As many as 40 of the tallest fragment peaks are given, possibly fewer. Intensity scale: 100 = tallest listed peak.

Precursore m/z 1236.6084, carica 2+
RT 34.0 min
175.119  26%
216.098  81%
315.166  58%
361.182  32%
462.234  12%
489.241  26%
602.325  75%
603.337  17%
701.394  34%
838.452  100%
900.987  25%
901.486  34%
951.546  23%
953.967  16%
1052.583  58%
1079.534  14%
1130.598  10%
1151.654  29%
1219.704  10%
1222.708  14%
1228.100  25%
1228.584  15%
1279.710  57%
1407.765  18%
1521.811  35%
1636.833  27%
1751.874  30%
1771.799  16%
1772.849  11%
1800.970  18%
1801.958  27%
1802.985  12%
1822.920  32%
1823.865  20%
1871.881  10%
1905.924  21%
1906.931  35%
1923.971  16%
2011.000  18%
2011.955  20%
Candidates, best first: {"SQVFSTADDNQGAVTIHVLQGER": 0.99}
Monoisotopic mass: 2471.2041 Da
Peak labels:
175.119  26% [y1]
216.098  81% [b2]
315.166  58% [b3]
361.182  32% [y3]
462.234  12% [b4]
489.241  26% [y4]
602.325  75% [y5]
603.337  17% [y11-NH3^2]
701.394  34% [y6]
838.452  100% [y7]
900.987  25% [none]
901.486  34% [none]
951.546  23% [y8]
953.967  16% [y18-NH3^2]
1052.583  58% [y9]
1079.534  14% [y20^2]
1130.598  10% [none]
1151.654  29% [y10]
1219.704  10% [none]
1222.708  14% [none]
1228.100  25% [parent-NH3^2]
1228.584  15% [none]
1279.710  57% [y12]
1407.765  18% [y13]
1521.811  35% [y14]
1636.833  27% [y15]
1751.874  30% [y16]
1771.799  16% [none]
1772.849  11% [none]
1800.970  18% [none]
1801.958  27% [none]
1802.985  12% [none]
1822.920  32% [y17]
1823.865  20% [none]
1871.881  10% [none]
1905.924  21% [y18-H2O]
1906.931  35% [y18-NH3]
1923.971  16% [none]
2011.000  18% [y19]
2011.955  20% [none]

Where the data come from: Peptides were generated by digestion with trypsin. Which instrument? Q Exactive.